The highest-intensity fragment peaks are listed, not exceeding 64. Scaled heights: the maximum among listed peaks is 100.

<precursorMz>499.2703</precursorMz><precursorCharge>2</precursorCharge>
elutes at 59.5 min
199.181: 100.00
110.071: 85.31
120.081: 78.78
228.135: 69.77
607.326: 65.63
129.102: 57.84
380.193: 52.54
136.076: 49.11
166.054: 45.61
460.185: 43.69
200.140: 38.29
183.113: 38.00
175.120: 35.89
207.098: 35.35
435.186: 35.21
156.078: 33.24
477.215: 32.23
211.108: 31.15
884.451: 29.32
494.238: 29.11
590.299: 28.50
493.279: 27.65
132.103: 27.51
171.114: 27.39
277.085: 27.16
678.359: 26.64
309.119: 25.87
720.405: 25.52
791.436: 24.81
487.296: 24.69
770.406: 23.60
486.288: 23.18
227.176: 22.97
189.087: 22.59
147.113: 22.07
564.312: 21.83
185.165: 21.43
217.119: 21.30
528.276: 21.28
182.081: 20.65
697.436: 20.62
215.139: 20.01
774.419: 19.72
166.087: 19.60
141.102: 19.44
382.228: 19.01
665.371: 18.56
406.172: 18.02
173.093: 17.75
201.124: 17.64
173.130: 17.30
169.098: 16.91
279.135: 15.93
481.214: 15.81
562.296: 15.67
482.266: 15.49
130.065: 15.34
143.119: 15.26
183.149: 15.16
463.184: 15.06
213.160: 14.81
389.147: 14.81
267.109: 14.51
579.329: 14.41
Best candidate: LNLEHIATS
Posterior probability: 99%
Elemental formula: C43H72N12O15; Theoretical neutral mass: 996.5240 Da; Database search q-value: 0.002; From protein: Vacuolar protein sorting-associated protein 35 (vps35, Q6ZM34); Taxon: Danio rerio; Observed mass: 996.526 Da; Order taken from the database: L3-E4, T8-S9
Ion assignments: 207.10 -> y2; 528.28 -> y5; 770.41 -> y7; 884.45 -> y8; 228.14 -> b2; 607.33 -> b5; 720.41 -> b6; 791.44 -> b7; 189.09 -> y2-H2O; 211.11 -> b2-NH3; 590.30 -> b5-NH3; 774.42 -> b7-NH3; 200.14 -> a2; 579.33 -> a5; 380.19 -> internal LEH; 493.28 -> internal LEHI; 494.24 -> internal NLEH; 110.07 -> imm(H)

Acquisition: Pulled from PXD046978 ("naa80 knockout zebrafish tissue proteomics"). Source species: Danio rerio. Sample conditions: material: gut; genotype: wild type. Protein digestion was performed with trypsin. These are HCD spectra acquired on Orbitrap Exploris 480.